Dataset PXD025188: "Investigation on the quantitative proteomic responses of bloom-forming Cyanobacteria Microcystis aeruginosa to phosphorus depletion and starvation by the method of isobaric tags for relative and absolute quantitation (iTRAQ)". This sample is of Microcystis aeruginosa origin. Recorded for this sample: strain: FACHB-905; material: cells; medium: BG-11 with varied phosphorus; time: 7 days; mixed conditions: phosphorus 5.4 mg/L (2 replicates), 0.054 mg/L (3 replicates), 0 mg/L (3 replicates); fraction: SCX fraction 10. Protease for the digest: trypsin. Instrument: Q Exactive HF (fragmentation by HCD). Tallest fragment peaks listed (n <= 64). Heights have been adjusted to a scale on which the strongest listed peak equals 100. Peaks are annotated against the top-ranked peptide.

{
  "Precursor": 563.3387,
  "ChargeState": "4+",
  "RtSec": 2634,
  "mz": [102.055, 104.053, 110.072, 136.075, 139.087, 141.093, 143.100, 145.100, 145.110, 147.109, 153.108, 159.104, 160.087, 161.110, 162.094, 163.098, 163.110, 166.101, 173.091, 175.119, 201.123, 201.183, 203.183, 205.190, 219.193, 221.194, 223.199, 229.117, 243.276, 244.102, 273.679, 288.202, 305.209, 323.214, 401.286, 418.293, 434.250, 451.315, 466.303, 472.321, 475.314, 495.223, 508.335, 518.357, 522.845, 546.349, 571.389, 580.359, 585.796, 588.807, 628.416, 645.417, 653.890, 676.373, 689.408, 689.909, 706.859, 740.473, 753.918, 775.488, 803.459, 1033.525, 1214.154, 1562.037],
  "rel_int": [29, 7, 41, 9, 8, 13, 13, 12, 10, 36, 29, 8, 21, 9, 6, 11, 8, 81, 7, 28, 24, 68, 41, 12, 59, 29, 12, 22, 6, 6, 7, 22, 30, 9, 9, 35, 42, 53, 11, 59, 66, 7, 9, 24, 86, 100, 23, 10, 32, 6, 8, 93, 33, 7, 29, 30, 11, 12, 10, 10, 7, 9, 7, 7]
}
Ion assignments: 102.055 is imm(E); 305.209 is tag ion; 418.293 is b1; 451.315 is y1; 466.303 is y5^2; 475.314 is b2; 518.357 is a3; 522.845 is y6^2; 546.349 is b3; 580.359 is y7^2; 645.417 is b4; 653.890 is y8^2; 689.408 is y9^2; 689.909 is y9^2+i; 753.918 is y10^2; 775.488 is y4; 803.459 is y11^2
Likeliest peptide: [+304.2054]-LGAVVEAFDIRPQVK[+304.2054] [99%]
Modifications: an iTRAQ 8-plex tag on the N-terminus and an iTRAQ 8-plex tag on K15; Molecular formula: C89[13C]14H172N26[15N]2O27; Calculated monoisotopic mass: 2249.3357 Da; Mass error: -4.4 ppm; Backbone bonds with an ion: 12 of 14; From protein: proton-translocating NAD(P)(+) transhydrogenase (MAE_61960, B0JKG4); Location: 189-203; Organism: Microcystis aeruginosa; Order not shown by the fragments: P12-V14